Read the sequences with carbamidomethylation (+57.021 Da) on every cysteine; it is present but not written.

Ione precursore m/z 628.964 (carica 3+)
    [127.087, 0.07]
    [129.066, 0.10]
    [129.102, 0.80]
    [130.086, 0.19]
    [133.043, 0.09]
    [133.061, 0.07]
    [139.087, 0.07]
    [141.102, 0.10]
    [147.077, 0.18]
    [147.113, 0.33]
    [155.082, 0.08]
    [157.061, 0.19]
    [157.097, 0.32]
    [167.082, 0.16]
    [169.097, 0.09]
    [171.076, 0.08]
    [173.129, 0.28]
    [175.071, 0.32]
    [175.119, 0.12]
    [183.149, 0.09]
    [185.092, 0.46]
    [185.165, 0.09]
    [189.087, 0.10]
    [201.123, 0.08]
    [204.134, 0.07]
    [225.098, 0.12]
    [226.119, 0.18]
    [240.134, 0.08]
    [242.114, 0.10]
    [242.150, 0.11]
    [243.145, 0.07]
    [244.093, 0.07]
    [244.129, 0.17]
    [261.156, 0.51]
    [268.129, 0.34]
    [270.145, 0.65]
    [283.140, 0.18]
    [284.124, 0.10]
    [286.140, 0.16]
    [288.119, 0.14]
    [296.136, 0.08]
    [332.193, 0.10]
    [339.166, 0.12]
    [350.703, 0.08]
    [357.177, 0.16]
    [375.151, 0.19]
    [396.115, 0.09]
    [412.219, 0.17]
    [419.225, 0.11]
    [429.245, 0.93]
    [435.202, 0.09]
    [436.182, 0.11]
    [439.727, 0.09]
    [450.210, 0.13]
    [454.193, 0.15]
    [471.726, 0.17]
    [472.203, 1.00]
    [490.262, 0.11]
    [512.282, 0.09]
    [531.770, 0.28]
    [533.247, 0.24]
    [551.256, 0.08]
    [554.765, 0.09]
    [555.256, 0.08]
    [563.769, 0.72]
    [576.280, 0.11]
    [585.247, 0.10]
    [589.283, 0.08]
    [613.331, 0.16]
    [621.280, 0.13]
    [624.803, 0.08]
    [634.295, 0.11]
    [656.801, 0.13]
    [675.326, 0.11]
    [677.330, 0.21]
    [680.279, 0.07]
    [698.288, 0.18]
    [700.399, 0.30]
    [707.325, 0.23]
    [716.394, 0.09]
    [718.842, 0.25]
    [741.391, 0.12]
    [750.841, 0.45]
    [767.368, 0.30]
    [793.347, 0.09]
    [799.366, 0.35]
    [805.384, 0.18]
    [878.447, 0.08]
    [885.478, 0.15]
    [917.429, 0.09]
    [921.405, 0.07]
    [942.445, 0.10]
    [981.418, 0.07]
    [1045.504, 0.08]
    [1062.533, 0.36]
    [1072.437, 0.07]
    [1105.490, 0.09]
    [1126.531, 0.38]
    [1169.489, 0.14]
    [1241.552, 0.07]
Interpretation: SSLPSTADPSHQTM[Oxidation]PANK, almost certain, 99%
Mods: oxidation on M14; Formula: C77H125N23O30S; Share of listed intensity explained: 70%; Protein: SPATS2-like protein (SPATS2L, Q9NUQ6); Protein positions: 409-426; Neutral mass: 1883.870 Da; Residues whose order the peaks leave open: P9-S10
Peak labels:
472.203 int. PSTAD
429.245 y4
129.102 y1-H2O
563.769 y10²⁺
270.145 b3-H2O
261.156 y2
750.841 y14²⁺
1126.531 y10
1062.533 y10-CH4SO
799.366 y15²⁺
268.129 int. PST-H2O
147.113 y1
175.071 b2
767.368 y15-CH4SO²⁺
531.770 y10-CH4SO²⁺
718.842 y14-CH4SO²⁺
533.247 y15³⁺
707.325 y13²⁺
677.330 y6
375.151 int. STAD
157.061 b2-H2O
130.086 y1-NH3
698.288 int. PSHQTM[Oxidation]
805.384 y7
283.140 int. PAN
147.077 a2
412.219 y4-NH3
244.129 y2-NH3
471.726 y8²⁺
357.177 int. PSTA
613.331 y6-CH4SO
286.140 int. PST
288.119 int. TAD
621.280 y11²⁺
656.801 y12²⁺
450.210 int. PSHQ
339.166 y6²⁺
741.391 y7-CH4SO
675.326 y13-CH4SO²⁺
576.280 y5
284.124 int. ADP
942.445 y8
332.193 y3
554.765 y10-H2O²⁺
512.282 y5-CH4SO
439.727 y8-CH4SO²⁺
589.283 y11-CH4SO²⁺
551.256 int. PSHQT
878.447 y8-CH4SO
624.803 y12-CH4SO²⁺
555.256 y10-NH3²⁺
1241.552 y11
243.145 y2-H2O

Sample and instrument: The sample originates from Homo sapiens. Sample conditions: clinical group: histologically normal; time: fetal; material: liver; extract: basic reversed-phase peptide fractionation; method: basic reversed-phase fractionation, LTQ Orbitrap Elite; fraction: 35. The method of fragmentation was HCD.